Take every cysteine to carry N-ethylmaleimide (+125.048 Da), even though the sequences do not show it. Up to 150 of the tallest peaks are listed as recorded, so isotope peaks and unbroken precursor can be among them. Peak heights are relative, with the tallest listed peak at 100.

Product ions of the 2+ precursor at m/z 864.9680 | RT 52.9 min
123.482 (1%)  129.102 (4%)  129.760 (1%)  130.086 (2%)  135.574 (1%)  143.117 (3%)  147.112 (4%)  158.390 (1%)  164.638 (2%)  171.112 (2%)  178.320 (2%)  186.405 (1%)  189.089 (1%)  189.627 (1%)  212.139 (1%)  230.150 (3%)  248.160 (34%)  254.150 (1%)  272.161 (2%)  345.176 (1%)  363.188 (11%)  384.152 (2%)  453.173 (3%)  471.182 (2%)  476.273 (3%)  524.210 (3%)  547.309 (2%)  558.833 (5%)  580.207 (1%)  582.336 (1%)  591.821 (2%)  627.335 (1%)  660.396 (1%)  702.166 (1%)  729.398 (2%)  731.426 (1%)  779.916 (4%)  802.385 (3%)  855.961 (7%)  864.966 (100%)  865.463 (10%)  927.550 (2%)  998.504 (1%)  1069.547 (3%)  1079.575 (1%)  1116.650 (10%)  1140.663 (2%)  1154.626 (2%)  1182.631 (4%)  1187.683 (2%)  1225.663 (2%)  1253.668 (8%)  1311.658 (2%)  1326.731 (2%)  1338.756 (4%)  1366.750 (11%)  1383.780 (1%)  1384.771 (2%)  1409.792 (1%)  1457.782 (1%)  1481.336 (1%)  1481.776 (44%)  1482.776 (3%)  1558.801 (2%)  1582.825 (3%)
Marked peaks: 147.112 = y1 +K; 248.160 = y2 +T; 363.188 = y3 +D; 476.273 = y4 +L; 547.309 = y5 +A; 660.396 = y6 +I; 731.426 = y7 +A; 927.550 = y9 +PV; 1140.663 = y11 +GR; 1326.731 = y13 +GE; 1457.782 = y14 +M; 729.398 = y14++; 779.916 = y15++ +T; 171.112 = b2 +AV; 272.161 = b3 +T; 802.385 = b8; 998.504 = b10 +PV; 1069.547 = b11 +A; 1182.631 = b12 +I; 591.821 = b12++; 1253.668 = b13 +A; 627.335 = b13++; 1366.750 = b14 +L; 1481.776 = b15 +D; 1582.825 = b16 +T; 129.102 = y1-H2O; 130.086 = y1-NH3; 230.150 = y2-H2O; 345.176 = y3-H2O; 254.150 = b3-H2O; 143.117 = a2; 1338.756 = a14; 855.961 = prec-H2O++; 864.966 = prec++; 865.463 = prec++ isotope; 1482.776 = b15 isotope
Peptide: AVTMGEGRPVAIALDTK (99%)
Calculated mass: 1727.9240 Da
Precursor error: -1.5 ppm
Intensity explained: 85%
Order not shown by the fragments: A1-V2, G5-E6, G7-R8, P9-V10

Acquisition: Species in the dataset: Yarrowia lipolytica and Rhodotorula toruloides. The sample: strain: IFO0880; material: cells; method: label-free data-dependent acquisition, Orbitrap Fusion Lumos. For digestion, trypsin was used. The peptide ions were fragmented by HCD.